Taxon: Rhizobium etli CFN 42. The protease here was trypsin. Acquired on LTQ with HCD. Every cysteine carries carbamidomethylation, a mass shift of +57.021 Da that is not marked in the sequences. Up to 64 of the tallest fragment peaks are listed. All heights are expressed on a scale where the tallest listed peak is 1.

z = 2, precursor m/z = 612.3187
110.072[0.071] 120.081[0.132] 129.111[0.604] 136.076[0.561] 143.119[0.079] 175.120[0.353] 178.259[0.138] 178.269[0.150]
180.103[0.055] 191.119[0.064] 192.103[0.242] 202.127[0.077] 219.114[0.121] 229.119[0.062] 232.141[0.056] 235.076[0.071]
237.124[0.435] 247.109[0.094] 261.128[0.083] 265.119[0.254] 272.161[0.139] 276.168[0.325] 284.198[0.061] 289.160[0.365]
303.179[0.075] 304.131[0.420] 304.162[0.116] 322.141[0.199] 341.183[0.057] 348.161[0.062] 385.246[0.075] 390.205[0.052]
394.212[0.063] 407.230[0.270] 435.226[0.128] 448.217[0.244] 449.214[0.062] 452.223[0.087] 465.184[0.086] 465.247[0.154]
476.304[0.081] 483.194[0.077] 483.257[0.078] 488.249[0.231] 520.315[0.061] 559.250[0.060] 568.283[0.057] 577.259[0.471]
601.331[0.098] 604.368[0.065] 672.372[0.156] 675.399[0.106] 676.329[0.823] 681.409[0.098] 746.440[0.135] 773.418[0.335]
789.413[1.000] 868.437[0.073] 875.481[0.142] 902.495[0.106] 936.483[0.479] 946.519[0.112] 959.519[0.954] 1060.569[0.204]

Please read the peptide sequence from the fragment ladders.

The precursor's neutral mass is 1222.623 Da, given m/z 612.3187 and charge 2+.

y fragments, read from the C-terminus, starting with one water and one proton (19.018):
y1 175.120: +156.102 = R
y? 448.217: +273.097 = a mass that would fit C(+57.02) + L/I, or S + W
y? 577.259: +129.042 = E
y? 676.329: +99.070 = V
y? 789.413: +113.084 = L/I
y? 902.495: +113.082 = L/I
y? 959.519: +57.024 = G
y? 1060.569: +101.050 = T
Taking the last y ion from MH+ leaves 163.06 = Y

Starting from a proton (1.007), the b series reads from the N-terminus:
b2 265.119: +264.112 = a mass that would fit T + Y
b3 322.141: +57.022 = G
b4 435.226: +113.085 = L/I

These singly charged ions give only part of the sequence: YTGLLVE[273.097]R. L = Leu or Ile.

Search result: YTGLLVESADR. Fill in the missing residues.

273.097: SAD, 273.096 by calculation
The whole peptide comes to 1222.619 Da, against 1222.623 measured.

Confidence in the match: 99%
Annotated peaks:
m/z 175.12: y1
m/z 448.22: y4
m/z 577.26: y5
m/z 676.33: y6
m/z 789.41: y7
m/z 902.50: y8
m/z 959.52: y9
m/z 1060.57: y10
m/z 265.12: b2
m/z 322.14: b3
m/z 435.23: b4
m/z 559.25: y5-H2O
m/z 247.11: b2-H2O
m/z 304.13: b3-H2O
m/z 237.12: a2
m/z 407.23: a4
m/z 229.12: int. VE
m/z 272.16: int. TGL
m/z 284.20: int. GLL
m/z 385.25: int. TGLL
m/z 136.08: imm(Y)